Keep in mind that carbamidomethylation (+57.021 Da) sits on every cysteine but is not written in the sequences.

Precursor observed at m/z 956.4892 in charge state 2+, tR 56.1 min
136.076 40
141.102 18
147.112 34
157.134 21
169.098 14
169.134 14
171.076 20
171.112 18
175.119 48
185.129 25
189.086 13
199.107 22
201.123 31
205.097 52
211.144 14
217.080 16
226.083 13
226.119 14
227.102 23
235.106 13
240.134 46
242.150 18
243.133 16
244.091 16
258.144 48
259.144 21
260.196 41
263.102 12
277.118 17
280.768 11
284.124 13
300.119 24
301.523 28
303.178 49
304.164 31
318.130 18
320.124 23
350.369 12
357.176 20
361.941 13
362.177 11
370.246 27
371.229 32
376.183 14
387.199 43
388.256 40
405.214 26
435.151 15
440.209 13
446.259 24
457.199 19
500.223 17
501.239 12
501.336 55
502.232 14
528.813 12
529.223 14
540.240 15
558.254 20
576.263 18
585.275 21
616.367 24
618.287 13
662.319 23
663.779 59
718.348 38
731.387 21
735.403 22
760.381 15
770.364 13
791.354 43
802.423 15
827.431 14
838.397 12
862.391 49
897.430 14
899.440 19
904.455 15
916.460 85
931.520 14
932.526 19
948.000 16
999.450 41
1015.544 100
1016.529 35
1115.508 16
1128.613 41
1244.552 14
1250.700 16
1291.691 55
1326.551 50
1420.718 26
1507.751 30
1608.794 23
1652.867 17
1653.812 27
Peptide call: FGVTSEYLVNADDIQIK
Match confidence: confident, 99%
PTMs: none
Calculated mass: 1910.9626 Da
Bonds covered: 15 of 16
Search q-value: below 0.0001
Source protein: Glutamate synthase large subunit (gltB, A0ABY6I6H1)
Taxon: Streptomyces peucetius
Measured neutral mass: 1910.964 Da
Order not shown by the fragments: F1-G2
Fragment ions: immonium Y 136.076; y1 147.112; b2 205.097; int(GVT-18) 240.134; int(GVT) 258.144; y2 260.196; int(TSE-18) 300.119; b3 304.164; int(TSE) 318.130; int(DIQ) 357.176; y3-18 370.246; y3-17 371.229; b4-18 387.199; y3 388.256; b4 405.214; y4 501.336; y5 616.367; y6 731.387; y7 802.423; b8 897.430; y8-17 899.440; y8 916.460; y9 1015.544; y10 1128.613; y11 1291.691; y12 1420.718; y13 1507.751; y14 1608.794

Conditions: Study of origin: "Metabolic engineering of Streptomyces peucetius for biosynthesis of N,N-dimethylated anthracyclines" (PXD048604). The sample was taken from Streptomyces peucetius subsp. caesius. Peptides were generated by digestion with trypsin. Acquired on Q Exactive HF with HCD.